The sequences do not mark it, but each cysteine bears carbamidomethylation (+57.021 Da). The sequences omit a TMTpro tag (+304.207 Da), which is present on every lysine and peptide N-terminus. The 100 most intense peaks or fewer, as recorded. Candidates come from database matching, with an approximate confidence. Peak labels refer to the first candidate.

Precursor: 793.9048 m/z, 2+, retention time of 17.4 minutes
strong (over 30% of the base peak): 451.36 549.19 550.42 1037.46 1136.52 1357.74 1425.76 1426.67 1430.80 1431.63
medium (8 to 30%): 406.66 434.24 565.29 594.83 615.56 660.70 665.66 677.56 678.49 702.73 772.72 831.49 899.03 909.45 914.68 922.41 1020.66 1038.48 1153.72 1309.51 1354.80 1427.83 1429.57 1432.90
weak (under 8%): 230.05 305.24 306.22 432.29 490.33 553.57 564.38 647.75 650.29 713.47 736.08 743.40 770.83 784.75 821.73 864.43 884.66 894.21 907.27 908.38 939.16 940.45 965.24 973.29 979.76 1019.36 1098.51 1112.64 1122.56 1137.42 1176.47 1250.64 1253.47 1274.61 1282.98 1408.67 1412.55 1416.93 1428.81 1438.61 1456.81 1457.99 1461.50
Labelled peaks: 451.36 [y1+ +K], 550.42 [y2+ +V], 909.45 [y5+ +DED], 1153.72 [y7+ +DE], 434.24 [b1+ +E], 549.19 [b2+ +D], 678.49 [b3+ +E], 922.41 [b5+ +DE], 1037.46 [b6+ +D], 1136.52 [b7+ +V], 1019.36 [b6-H2O+], 650.29 [a3+], 1137.42 [b7+ M+1]
Best hit: EDEDEDVK
Assignment confidence: secure, 99%
Calculated mass: 1585.7968 Da
Precursor mass error: -1.1 ppm
Intensity explained: 34%
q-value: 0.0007
Order not fixed by the main ion series: D4-E5

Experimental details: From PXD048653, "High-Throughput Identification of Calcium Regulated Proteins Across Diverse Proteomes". The sample analysed here came from Homo sapiens. Proteome integral solubility alteration (PISA) thermal stability assays were used to find proteins whose thermostability changes with calcium, across human cell lysate, yeast lysate and mouse mitochondria. In these runs, HEK293T lysates treated with EGTA, calcium, magnesium or calcium plus magnesium were heated over a 42-62 °C gradient, and the soluble fractions were TMTpro-multiplexed and fractionated. Sample conditions: strain: HEK293T; material: cell lysate, soluble fraction after heating; treatment: thermal gradient 42-62 °C (PISA); fraction: 2. Digestion of the proteins employed trypsin. Instrument: Orbitrap Eclipse; fragmentation: CID. The fragment scans are low resolution (about ±0.5 m/z).